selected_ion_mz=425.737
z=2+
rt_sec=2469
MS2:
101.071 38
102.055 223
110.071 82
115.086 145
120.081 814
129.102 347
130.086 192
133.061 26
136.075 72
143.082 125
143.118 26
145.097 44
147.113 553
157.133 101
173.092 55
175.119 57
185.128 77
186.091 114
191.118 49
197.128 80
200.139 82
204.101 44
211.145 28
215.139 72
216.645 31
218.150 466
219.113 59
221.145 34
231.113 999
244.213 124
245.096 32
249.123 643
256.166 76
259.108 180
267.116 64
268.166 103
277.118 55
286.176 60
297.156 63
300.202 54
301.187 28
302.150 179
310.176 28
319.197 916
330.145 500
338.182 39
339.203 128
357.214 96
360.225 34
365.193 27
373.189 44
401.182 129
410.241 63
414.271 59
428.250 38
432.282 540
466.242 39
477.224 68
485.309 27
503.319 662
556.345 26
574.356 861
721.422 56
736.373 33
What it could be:
1) EFAAITAK [0.99]
Modified residues: none; Monoisotopic mass: 849.4596 Da; Backbone bonds with an ion: 7 of 7; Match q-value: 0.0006; Taxon: Entamoeba histolytica; Residues the ladder does not order: none
Fragment matches:
mz,ion
102.06,a1
115.09,internal-AA-CO
120.08,imm. F
129.10,y1-H2O
130.09,y1-NH3
143.08,internal-AA
145.10,internal-TA-CO
147.11,y1
157.13,internal-AI-CO
173.09,internal-TA
185.13,internal-AI
191.12,internal-FA-CO
197.13,internal-IT-H2O
200.14,y2-H2O
215.14,internal-IT
216.65,y4++
218.15,y2
219.11,internal-FA
249.12,a2
256.17,internal-AAI
259.11,b2-H2O
268.17,internal-AIT-H2O
277.12,b2
286.18,internal-AIT
301.19,y3-H2O
319.20,y3
330.15,b3-H2O
357.21,internal-AAIT
401.18,b4-H2O
414.27,y4-H2O
432.28,y4
485.31,y5-H2O
503.32,y5
556.35,y6-H2O
574.36,y6
721.42,y7

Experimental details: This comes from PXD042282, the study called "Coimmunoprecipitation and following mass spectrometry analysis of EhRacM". Species of origin: Entamoeba histolytica HM-1:IMSS. Digestion was done with trypsin. MS/MS acquired on Orbitrap Fusion Lumos.